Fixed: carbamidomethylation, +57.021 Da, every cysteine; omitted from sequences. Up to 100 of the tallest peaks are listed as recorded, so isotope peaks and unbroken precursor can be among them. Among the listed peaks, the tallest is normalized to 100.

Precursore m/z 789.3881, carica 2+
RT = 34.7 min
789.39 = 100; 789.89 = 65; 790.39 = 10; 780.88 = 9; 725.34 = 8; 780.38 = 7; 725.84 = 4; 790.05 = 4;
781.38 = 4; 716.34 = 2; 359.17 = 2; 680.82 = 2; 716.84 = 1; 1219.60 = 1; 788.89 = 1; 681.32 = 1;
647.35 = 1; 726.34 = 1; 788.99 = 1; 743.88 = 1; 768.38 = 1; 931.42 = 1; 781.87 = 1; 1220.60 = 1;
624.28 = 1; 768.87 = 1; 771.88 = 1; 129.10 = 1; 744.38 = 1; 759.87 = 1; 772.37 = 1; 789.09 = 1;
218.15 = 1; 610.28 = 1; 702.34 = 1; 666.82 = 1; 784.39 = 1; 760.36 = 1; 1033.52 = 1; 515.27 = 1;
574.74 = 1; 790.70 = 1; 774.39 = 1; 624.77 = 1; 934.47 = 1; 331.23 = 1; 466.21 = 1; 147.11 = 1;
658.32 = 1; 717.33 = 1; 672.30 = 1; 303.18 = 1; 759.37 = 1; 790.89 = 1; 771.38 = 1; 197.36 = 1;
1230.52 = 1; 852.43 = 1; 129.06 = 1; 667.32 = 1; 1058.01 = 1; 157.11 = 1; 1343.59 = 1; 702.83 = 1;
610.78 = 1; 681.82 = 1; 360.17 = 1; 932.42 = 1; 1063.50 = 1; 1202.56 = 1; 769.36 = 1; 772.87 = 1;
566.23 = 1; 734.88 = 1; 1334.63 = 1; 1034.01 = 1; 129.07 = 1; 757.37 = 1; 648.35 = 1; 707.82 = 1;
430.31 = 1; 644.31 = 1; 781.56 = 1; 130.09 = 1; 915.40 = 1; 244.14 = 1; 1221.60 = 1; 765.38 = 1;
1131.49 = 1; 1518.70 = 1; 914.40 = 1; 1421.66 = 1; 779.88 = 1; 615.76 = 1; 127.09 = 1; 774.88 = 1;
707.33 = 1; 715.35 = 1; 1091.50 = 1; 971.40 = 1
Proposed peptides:
  RSDREASEGCVLAK	99%
Molecular formula: C62H108N22O24S; Precursor error: -0.7 ppm; Explained intensity: 88%; Bond coverage: 11 of 13; From protein: Elongation factor Ts (tsf, A0A412XYZ8); Location: 51-64; Taxon: Bacteroides intestinalis; Observed mass: 1576.762 Da; Order not shown by the fragments: S7-E8, G9-C10
Peak labels: 129.10 y1-H2O, 130.09 y1-NH3, 147.11 y1, 218.15 y2, 244.14 b2, 331.23 y3, 359.17 b3, 360.17 b3 13C, 430.31 y4, 466.21 b8++, 515.27 b4, 566.23 b10-NH3++, 574.74 b10++, 615.76 b11-NH3++, 624.28 b11++, 624.77 b11++ 13C, 644.31 b5, 647.35 y6, 648.35 y6 13C, 672.30 b12-NH3++, 680.82 b12++, 681.32 b12++ 13C, 681.82 b12++ 13C2, 702.34 y13-H2O++, 707.33 b13-H2O++, 707.82 b13-NH3++, 715.35 b6, 716.34 b13++, 716.84 b13++ 13C, 717.33 b13++ 13C2, 759.37 y7-NH3, 780.38 precursor-H2O++, 780.88 precursor-NH3++, 781.38 precursor-NH3++ 13C, 781.87 precursor-NH3++ 13C2, 789.39 precursor++, 789.89 precursor++ 13C, 790.39 precursor++ 13C2, 790.89 precursor++ 13C3, 914.40 b8-NH3, 915.40 b8-NH3 13C, 931.42 b8, 932.42 b8 13C, 934.47 y9, 971.40 b9-NH3, 1063.50 y10, 1219.60 y11, 1220.60 y11 13C, 1221.60 y11 13C2, 1230.52 b11-NH3, 1334.63 y12, 1343.59 b12-NH3, 1421.66 y13

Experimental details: Digest: trypsin. Instrument = Orbitrap Exploris 480; fragmentation = HCD.